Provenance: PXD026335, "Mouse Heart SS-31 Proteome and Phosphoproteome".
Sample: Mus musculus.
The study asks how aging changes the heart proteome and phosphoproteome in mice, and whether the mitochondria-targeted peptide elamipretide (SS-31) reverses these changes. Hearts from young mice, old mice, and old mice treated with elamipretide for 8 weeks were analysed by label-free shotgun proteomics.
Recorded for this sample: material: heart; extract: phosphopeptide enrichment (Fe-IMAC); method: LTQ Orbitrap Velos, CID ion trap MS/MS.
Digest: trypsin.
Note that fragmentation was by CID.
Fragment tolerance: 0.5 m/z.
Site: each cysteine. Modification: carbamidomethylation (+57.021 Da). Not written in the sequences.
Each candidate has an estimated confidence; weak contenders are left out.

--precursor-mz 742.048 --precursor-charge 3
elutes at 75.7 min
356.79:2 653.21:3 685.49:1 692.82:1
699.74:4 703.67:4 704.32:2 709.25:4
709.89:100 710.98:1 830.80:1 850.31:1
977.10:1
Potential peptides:
1. VAAGHELQPLAIVDQRPSS[Phospho]R (30%)
2. VAAGHELQPLAIVDQRPS[Phospho]SR (30%)
Positional isomers that this scan does not fully resolve.
Fragment assignments (first sequence): y6-98^2 (356.79) | y19^3 (709.25)